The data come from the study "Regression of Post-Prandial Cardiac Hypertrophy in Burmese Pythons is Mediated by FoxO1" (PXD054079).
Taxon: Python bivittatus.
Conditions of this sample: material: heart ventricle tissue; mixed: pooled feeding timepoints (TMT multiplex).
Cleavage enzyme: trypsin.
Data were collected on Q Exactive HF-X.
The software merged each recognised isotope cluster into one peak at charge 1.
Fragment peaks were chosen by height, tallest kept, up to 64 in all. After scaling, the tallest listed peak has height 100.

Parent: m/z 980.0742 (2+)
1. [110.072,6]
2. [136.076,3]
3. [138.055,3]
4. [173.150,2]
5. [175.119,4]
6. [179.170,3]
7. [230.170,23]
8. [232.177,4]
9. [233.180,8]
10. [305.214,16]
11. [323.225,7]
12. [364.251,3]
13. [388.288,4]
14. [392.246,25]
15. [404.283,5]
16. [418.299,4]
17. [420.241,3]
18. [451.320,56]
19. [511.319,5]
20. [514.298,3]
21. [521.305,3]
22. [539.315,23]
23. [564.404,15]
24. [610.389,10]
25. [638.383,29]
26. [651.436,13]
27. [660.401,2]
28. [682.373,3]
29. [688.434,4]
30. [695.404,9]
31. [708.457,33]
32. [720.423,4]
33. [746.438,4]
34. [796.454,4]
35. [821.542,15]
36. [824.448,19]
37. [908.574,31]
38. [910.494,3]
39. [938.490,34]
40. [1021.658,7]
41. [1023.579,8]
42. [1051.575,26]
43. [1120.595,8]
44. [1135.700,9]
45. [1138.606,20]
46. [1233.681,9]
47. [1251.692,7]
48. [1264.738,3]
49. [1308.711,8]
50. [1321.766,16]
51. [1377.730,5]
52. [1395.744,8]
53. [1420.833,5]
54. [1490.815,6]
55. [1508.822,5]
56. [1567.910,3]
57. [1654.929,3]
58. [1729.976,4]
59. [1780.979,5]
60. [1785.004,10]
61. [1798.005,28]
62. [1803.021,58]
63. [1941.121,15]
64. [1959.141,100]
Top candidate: [TMTpro]-SFVGENISLGSIK[TMTpro]
Probability: 0.99
Mods: a TMTpro tag on the N-terminus and a TMTpro tag on K13; Chemical formula: C76[13C]14H149N17[15N]4O26; Theoretical neutral mass: 1958.1334 Da; Error: +0.2 ppm; Intensity explained: 73%; Cleavages seen: 12 of 12; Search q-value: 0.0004; Protein: Junctional protein associated with coronary artery disease isoform X1 (JCAD, A0A9F5IUJ3); Position in protein: 1125-1137; Species: Python bivittatus; Stretches of unproven order: none
Peak identities:
1. [110.072,6] <unassigned>
2. [136.076,3] <unassigned>
3. [138.055,3] <unassigned>
4. [173.150,2] <unassigned>
5. [175.119,4] <unassigned>
6. [179.170,3] <unassigned>
7. [230.170,23] <unassigned>
8. [232.177,4] <unassigned>
9. [233.180,8] <unassigned>
10. [305.214,16] <cleaved tag>
11. [323.225,7] <unassigned>
12. [364.251,3] <a1>
13. [388.288,4] <unassigned>
14. [392.246,25] <b1>
15. [404.283,5] <unassigned>
16. [418.299,4] <unassigned>
17. [420.241,3] <unassigned>
18. [451.320,56] <y1>
19. [511.319,5] <a2>
20. [514.298,3] <unassigned>
21. [521.305,3] <b2-H2O>
22. [539.315,23] <b2>
23. [564.404,15] <y2>
24. [610.389,10] <a3>
25. [638.383,29] <b3>
26. [651.436,13] <y3>
27. [660.401,2] <unassigned>
28. [682.373,3] <unassigned>
29. [688.434,4] <unassigned>
30. [695.404,9] <b4>
31. [708.457,33] <y4>
32. [720.423,4] <unassigned>
33. [746.438,4] <unassigned>
34. [796.454,4] <a5>
35. [821.542,15] <y5>
36. [824.448,19] <b5>
37. [908.574,31] <y6>
38. [910.494,3] <a6>
39. [938.490,34] <b6>
40. [1021.658,7] <y7>
41. [1023.579,8] <a7>
42. [1051.575,26] <b7>
43. [1120.595,8] <b8-H2O>
44. [1135.700,9] <y8>
45. [1138.606,20] <b8>
46. [1233.681,9] <b9-H2O>
47. [1251.692,7] <b9>
48. [1264.738,3] <y9>
49. [1308.711,8] <b10>
50. [1321.766,16] <y10>
51. [1377.730,5] <b11-H2O>
52. [1395.744,8] <b11>
53. [1420.833,5] <y11>
54. [1490.815,6] <b12-H2O>
55. [1508.822,5] <b12>
56. [1567.910,3] <y12>
57. [1654.929,3] <unassigned>
58. [1729.976,4] <unassigned>
59. [1780.979,5] <unassigned>
60. [1785.004,10] <unassigned>
61. [1798.005,28] <unassigned>
62. [1803.021,58] <unassigned>
63. [1941.121,15] <unassigned>
64. [1959.141,100] <prec>